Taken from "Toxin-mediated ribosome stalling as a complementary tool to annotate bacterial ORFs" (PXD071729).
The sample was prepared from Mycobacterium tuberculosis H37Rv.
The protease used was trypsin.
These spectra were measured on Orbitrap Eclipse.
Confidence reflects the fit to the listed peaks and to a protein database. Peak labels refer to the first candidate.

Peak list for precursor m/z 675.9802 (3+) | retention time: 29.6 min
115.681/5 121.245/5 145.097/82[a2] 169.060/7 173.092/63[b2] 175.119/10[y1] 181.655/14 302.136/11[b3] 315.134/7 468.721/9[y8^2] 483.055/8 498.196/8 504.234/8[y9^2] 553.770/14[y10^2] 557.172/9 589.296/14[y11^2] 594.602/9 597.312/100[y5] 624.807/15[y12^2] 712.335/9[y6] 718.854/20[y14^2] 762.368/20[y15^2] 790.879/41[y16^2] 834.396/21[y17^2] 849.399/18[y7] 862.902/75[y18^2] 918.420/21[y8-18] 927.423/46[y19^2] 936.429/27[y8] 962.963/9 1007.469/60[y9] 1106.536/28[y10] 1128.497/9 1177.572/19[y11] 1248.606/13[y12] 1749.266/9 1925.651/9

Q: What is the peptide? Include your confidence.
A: TAEGSGSSTAAVASHDPSHTR
Est. probability: 0.99

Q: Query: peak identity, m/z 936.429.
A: For m/z 936.429, the assignment is y8: the last 8 residues (SHDPSHTR), charge 1+.

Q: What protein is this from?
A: Fructose-1,6-bisphosphatase class 2 (glpX, P9WN21), residues 2 to 22.

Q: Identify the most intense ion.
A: You are looking at y5 at m/z 597.312, which corresponds to the last 5 residues (PSHTR), charge 1+.

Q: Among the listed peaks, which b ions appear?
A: b2 and b3.